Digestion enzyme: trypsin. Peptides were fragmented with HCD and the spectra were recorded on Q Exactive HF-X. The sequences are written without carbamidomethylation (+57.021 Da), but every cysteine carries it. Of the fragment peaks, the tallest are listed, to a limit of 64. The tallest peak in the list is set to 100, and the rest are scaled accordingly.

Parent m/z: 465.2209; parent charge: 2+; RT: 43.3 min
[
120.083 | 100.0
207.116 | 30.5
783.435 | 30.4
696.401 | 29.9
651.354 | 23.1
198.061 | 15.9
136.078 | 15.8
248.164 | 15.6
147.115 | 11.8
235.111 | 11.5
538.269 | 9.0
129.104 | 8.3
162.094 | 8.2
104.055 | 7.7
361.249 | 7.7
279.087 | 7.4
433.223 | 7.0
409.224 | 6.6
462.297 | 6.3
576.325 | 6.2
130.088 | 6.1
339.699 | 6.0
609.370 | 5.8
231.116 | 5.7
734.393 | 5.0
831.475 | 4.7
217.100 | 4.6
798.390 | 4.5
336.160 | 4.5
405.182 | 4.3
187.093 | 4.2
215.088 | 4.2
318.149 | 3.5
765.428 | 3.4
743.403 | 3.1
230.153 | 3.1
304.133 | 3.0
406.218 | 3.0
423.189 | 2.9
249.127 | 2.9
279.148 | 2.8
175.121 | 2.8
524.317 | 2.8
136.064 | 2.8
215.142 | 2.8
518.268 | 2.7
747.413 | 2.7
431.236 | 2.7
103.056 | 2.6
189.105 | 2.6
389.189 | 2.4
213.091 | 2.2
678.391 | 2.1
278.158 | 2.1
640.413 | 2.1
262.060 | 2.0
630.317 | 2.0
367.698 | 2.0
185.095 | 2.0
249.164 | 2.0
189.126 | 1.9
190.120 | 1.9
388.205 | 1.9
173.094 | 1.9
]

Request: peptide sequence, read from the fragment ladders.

The neutral mass of the precursor (m/z 465.2209, 2+) is 928.427 Da.

Reading the y ions from the C-terminus, with water plus a proton (19.018) as the start:
y1 175.121: +156.103 = R
y3 409.224: +234.103 = a gap consistent with A + Y, or F + S, or H + P
y4 538.269: +129.045 = E
y5 651.354: +113.085 = L/I
y6 798.390: +147.036 = M(+15.99)
Gap between the last y ion and the whole peptide (MH+): 131.04 = M

These singly charged ions give only part of the sequence: MM(+15.99)LE[234.103 Da]R. Leu and Ile weigh the same, so both are written L.

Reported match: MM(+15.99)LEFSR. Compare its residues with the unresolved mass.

Gap 234.103 -> FS (234.100)
Peptide mass: 928.415 Da (calculated).

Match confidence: fairly high
Annotated peaks: 175.12: y(1); 409.22: y(3); 538.27: y(4); 651.35: y(5); 798.39: y(6); 279.09: b(2); 734.39: y(6)-CH4SO; 215.09: b(2)-CH4SO; 433.22: p-CH4SO^2; 104.06: Imm-M; 120.08: Imm-F